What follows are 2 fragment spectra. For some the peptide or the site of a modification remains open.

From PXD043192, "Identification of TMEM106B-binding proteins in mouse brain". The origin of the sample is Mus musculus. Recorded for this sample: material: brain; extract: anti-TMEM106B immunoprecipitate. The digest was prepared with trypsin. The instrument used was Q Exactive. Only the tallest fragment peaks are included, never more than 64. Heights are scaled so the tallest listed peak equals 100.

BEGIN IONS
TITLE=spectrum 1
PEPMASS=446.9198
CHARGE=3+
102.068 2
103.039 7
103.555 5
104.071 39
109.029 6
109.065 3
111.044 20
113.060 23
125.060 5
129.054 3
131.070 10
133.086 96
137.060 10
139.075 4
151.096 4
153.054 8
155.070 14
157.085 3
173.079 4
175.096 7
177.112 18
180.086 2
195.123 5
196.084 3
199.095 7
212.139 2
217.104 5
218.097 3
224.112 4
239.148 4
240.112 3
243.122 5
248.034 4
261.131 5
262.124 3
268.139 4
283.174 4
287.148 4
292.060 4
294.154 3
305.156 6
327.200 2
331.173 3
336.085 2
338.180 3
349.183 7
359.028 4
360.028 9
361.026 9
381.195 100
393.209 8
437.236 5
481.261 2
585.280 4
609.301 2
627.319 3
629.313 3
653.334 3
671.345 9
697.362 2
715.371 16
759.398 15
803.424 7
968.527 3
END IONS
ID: unidentified

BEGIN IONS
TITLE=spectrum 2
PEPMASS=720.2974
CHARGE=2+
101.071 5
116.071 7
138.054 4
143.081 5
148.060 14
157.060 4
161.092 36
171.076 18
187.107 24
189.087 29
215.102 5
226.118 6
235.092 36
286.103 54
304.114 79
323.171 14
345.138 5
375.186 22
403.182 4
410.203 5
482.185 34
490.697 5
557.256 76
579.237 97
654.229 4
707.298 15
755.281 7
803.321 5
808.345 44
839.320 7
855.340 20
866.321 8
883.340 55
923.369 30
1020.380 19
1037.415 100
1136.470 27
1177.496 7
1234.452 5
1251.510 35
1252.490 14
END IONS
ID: TSDVNDTQPPQSE, carrying a sodium ion in place of a proton (+21.982 Da) at an undetermined site (0.90)
Protein match: Myosin-10 (Myh10, Q61879)
Residues: 1964-1976
Protein's organism: Mus musculus
Interpreted peaks: 1037.415 (y9+); 304.114 (b3+); 557.256 (y5+); 883.340 (b8+); 286.103 (b3-H2O+); 161.092 (a2+); 235.092 (y2+); 1251.510 (y11+); 923.369 (y8+); 189.087 (b2+); 187.107 (internal-DV-CO); 375.186 (a4+); 855.340 (a8+); 1020.380 (y9-NH3+); 171.076 (b2-H2O+); 148.060 (y1+); 323.171 (internal-QPP); 866.321 (b8-NH3+); 755.281 (b7+); 226.118 (internal-QP); 101.071 (immonium Q); 215.102 (internal-DV); 410.203 (internal-PPQS); 345.138 (y3-H2O+); 654.229 (b6+); 403.182 (b4+)